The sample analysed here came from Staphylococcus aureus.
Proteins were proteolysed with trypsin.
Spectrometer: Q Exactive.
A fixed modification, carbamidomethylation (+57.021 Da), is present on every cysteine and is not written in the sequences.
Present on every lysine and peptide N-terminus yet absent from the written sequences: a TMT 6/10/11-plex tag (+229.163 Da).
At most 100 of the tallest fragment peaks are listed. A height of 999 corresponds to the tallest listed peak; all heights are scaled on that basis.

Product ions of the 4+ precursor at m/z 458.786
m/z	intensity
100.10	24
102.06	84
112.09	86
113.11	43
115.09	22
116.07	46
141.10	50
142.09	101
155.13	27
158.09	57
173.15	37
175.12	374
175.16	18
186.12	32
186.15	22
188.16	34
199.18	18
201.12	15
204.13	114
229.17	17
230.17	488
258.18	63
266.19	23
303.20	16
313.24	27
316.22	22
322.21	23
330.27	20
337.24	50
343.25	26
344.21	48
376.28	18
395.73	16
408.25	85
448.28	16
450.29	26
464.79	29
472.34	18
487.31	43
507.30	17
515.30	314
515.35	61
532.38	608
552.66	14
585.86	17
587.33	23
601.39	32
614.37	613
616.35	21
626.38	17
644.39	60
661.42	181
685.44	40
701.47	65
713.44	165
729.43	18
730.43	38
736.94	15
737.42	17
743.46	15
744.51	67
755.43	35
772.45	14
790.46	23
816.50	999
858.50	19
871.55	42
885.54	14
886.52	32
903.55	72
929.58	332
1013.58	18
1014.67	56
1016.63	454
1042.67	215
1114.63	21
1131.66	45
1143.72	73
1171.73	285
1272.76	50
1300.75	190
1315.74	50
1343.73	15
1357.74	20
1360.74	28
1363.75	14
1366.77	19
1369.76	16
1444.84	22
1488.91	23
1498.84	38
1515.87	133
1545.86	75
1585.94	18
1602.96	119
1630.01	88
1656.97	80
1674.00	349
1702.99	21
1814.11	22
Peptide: NKDILEEKR - firm, 99%
Modifications: only the fixed ones; Theoretical neutral mass: 1831.1136 Da; Explained intensity: 55%; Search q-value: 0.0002; Residues the ladder does not order: none
Labelled peaks: y1 (175.12), y2 (532.38), y3 (661.42), y4 (790.46), y4++ (395.73), y5 (903.55), y6 (1016.63), y7 (1131.66), y8 (1488.91), b1 (344.21), b2 (701.47), b3 (816.50), b4 (929.58), b5 (1042.67), b7 (1300.75), y1-NH3 (158.09), y2-NH3 (515.35), y2-NH3++ (258.18), y3-NH3 (644.39), y3-H2O++ (322.21), y4-H2O (772.45), y5-H2O (885.54), y5-NH3 (886.52), y7-NH3 (1114.63), a1 (316.22), a5 (1014.67), a7 (1272.76), int. EK (487.31), int. EEK (616.35), int. LEEK (729.43), E immonium (102.06), R-NH3 immonium (112.09), tag ion (230.17)